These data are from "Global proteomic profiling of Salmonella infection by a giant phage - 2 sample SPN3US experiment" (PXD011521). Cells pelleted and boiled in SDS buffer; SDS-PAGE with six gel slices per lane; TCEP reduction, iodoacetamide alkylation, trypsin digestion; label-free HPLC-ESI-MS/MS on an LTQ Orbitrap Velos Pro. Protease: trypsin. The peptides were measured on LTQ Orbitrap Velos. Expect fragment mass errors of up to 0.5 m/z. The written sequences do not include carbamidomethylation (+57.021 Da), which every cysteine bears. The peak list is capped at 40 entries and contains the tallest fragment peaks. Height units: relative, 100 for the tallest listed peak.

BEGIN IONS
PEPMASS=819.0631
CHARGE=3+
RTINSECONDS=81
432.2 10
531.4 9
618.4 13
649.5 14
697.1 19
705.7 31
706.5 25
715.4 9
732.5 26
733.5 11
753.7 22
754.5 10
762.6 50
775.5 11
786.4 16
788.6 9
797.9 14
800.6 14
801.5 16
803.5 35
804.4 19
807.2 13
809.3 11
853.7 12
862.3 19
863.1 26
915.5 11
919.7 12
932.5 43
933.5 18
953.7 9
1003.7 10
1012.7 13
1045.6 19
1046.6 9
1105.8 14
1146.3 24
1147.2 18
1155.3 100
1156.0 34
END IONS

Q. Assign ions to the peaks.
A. 432.2 [y(4)]; 531.4 [y(5) +V]; 618.4 [y(6) +S]; 732.5 [y(7) +N]; 803.5 [y(8) +A]; 932.5 [y(9) +E]; 1045.6 [y(10) +L]; 649.5 [b(10)^2+]; 705.7 [b(11)^2+ +L]; 762.6 [b(12)^2+ +L]; 919.7 [b(15)^2+ +EAN]; 1012.7 [b(17)^2+ +SV]; 1105.8 [b(19)^2+ +DA]; 1155.3 [b(20)^2+ +V]; 715.4 [y(7)-17]; 786.4 [y(8)-17]; 915.5 [y(9)-17]; 853.7 [b(14)-18^2+]; 1003.7 [b(17)-18^2+]; 733.5 [y(7) isotope]; 804.4 [y(8) isotope]; 933.5 [y(9) isotope]; 1046.6 [y(10) isotope]

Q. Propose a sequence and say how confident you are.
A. NTLLHEQWCDLLEANSVDAVK
Conf.: 0.99